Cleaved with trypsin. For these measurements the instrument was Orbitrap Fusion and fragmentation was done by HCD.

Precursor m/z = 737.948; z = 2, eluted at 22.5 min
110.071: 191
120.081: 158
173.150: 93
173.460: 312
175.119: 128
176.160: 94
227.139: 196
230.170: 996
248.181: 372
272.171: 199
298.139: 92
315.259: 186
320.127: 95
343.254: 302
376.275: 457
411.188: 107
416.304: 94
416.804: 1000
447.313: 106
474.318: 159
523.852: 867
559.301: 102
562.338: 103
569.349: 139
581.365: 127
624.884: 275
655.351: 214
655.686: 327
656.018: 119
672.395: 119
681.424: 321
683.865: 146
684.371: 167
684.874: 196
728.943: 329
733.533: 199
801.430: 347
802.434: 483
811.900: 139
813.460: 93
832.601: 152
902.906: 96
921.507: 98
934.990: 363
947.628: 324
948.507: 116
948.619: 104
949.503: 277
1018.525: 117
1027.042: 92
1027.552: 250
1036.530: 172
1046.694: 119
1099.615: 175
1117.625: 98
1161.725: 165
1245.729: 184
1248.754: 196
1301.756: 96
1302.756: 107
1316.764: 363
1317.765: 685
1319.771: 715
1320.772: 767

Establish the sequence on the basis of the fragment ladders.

The 2+ precursor ion, m/z 737.948, has neutral mass 1473.881 Da.

The y ladder begins at 19.018 (water plus a proton) and is read from the C-terminus:
y1 376.275: +357.257 = K(+229.16)
y2 733.533: +357.258 = K(+229.16)
y3 832.601: +99.068 = V
y4 947.628: +115.027 = D
y5 1046.694: +99.066 = V
y6 1161.725: +115.031 = D
y7 1248.754: +87.029 = S
Difference between MH+ and the last y ion: 226.13 = a stretch of undetermined residues

b ladder from the N-terminus, baseline proton = 1.007:
b? 227.139: +226.132 = a stretch of undetermined residues
b? 1099.615: +872.476 = a stretch of undetermined residues
MH+ minus water minus the last b ion: 357.26 = K(+229.16)

Sequence with mass gaps: [226.132 Da]SDVDVK(tmt)K(tmt).

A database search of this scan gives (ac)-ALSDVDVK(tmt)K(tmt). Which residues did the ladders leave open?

Gap 226.132 -> (ac)-AL (226.132)
Its calculated mass is 1473.881 Da, and the precursor gives 1473.881.

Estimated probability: 0.99
Assigned peaks:
376.275 → y1
733.533 → y2
832.601 → y3
947.628 → y4
474.318 → y4^2
1046.694 → y5
523.852 → y5^2
1161.725 → y6
581.365 → y6^2
1248.754 → y7
624.884 → y7^2
681.424 → y8^2
227.139 → b2
1099.615 → b8
411.188 → b4-H2O
728.943 → precursor-H2O^2
230.170 → tag ion